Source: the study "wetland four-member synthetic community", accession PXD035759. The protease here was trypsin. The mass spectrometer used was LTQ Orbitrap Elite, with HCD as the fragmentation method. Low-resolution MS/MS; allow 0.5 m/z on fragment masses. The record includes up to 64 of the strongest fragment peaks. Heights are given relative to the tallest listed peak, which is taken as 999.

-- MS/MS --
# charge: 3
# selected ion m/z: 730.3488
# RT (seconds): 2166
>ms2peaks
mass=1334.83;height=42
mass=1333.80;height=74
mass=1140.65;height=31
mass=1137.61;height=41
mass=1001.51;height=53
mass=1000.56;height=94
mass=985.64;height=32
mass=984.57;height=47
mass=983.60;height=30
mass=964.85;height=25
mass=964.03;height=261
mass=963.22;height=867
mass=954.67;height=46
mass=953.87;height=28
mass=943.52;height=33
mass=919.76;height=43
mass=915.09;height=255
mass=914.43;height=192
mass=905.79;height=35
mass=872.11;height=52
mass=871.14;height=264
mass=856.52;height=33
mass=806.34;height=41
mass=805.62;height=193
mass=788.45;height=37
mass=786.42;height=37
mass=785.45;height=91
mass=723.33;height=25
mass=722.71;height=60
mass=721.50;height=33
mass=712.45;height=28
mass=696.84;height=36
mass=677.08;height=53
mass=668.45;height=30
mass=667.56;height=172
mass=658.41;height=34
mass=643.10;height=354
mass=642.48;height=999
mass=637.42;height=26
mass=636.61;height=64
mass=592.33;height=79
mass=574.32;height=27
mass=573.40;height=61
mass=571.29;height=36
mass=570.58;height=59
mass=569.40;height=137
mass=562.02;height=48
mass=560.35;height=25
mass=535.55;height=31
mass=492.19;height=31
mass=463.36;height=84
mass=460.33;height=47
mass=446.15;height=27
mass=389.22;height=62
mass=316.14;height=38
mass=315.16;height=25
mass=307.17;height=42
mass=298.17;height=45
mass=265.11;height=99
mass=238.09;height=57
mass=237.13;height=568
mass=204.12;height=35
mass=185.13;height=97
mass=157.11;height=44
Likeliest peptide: TYPSMFEPVHGSAPDIAGQGK
Chance of being right: 99%
Also possible: none
Modified residues: none | Molecular formula: C97H145N25O31S | Share of listed intensity explained: 64% | Source protein: 3-IPM-DH (Ccel_2567, B8I6Q3) | Species: Ruminiclostridium cellulolyticum | Measured neutral mass: 2188.025 Da | Residues the ladder does not order: T1-Y2, F6-E7, P8-V9, S12-A13, P14-D15, G18-Q19, G20-K21
Peak labels: 204.12 -> y2, 237.13 -> a2, 265.11 -> b2, 389.22 -> y4, 460.33 -> y5, 463.36 -> y10-H2O++, 560.35 -> y12-H2O++, 569.40 -> y12++, 573.40 -> y6, 574.32 -> y6 13C, 642.48 -> y19+++, 667.56 -> y14++ or b12++, 785.45 -> y8, 786.42 -> y8 13C, 805.62 -> y16++, 871.14 -> y17++, 914.43 -> y18++, 943.52 -> y10, 963.22 -> y19++, 1000.56 -> y11, 1001.51 -> y11 13C, 1137.61 -> y12, 1333.80 -> y14, 1334.83 -> y14 13C